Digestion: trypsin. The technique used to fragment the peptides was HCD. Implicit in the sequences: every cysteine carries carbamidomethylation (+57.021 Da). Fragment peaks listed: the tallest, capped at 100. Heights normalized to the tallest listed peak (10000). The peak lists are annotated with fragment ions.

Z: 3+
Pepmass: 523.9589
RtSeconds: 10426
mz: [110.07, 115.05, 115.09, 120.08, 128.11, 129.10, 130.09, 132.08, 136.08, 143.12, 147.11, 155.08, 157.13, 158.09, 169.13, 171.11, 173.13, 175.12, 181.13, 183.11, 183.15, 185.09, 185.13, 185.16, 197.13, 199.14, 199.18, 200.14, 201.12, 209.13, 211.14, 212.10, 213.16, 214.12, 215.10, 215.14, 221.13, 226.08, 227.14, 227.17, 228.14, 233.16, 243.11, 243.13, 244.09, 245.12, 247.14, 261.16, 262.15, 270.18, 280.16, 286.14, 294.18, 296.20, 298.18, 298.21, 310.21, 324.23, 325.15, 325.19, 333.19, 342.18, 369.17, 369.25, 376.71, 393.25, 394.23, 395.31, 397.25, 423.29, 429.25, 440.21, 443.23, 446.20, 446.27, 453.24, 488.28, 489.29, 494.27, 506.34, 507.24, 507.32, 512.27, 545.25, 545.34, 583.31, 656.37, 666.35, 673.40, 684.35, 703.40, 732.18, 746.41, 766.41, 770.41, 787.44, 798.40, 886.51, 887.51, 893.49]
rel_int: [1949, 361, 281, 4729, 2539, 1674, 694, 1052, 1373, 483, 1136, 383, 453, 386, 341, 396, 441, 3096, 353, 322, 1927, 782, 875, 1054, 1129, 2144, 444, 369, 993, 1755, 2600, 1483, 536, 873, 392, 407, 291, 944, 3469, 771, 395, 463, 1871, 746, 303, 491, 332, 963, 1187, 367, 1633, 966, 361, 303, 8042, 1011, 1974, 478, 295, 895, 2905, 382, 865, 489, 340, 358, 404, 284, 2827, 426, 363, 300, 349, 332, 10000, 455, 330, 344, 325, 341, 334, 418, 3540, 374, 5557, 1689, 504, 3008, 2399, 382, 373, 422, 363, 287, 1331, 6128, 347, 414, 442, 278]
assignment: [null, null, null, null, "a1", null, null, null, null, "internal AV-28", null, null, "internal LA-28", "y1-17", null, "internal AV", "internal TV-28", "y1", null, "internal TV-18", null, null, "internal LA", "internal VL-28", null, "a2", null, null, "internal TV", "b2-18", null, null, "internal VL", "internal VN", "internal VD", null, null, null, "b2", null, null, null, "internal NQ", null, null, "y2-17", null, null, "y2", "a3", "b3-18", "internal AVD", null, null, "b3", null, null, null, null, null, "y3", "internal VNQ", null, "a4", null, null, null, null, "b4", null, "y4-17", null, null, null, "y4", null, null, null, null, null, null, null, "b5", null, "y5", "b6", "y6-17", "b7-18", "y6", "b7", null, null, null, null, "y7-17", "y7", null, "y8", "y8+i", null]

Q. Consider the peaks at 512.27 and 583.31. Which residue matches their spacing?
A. That is a gap of 71.04, so it matches alanine (A) (residue mass 71.04).

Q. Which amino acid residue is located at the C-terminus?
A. That is arginine (R).

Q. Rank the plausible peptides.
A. (ac)-LAAVDATVNQVLASR (0.99)

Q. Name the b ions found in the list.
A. b2, b3, b4, b5, b6 and b7.